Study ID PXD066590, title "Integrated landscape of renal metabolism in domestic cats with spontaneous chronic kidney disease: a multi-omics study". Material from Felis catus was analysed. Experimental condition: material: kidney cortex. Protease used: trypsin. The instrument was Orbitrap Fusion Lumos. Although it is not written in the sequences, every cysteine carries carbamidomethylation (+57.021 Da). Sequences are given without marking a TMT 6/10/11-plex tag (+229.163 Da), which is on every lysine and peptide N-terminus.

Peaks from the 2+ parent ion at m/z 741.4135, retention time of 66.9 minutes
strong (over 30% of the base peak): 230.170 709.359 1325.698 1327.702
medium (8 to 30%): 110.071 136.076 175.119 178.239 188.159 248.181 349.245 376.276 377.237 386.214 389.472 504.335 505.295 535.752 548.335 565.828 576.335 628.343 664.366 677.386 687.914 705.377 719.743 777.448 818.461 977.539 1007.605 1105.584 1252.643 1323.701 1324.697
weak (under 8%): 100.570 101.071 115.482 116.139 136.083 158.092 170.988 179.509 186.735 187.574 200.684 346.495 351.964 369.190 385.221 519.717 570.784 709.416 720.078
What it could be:
- FQAELCQK (confidence 99%)
Formula: C60[13C]8H110N14[15N]2O18S
Calculated mass: 1480.8114 Da
Precursor mass error: +0.7 ppm
Explained intensity: 38%
Bonds covered: 7 of 7
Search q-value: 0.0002
Neutral mass: 1480.812 Da
Annotated peaks:
| m/z | ion |
|---|---|
| 376.276 | y1 |
| 504.335 | y2 |
| 664.366 | y3 |
| 777.448 | y4 |
| 977.539 | y6 |
| 1105.584 | y7 |
| 377.237 | b1 |
| 505.295 | b2 |
| 576.335 | b3 |
| 705.377 | b4 |
| 818.461 | b5 |
| 349.245 | a1 |
| 548.335 | a3 |
| 677.386 | a4 |
| 101.071 | immonium Q |
| 230.170 | cleaved tag |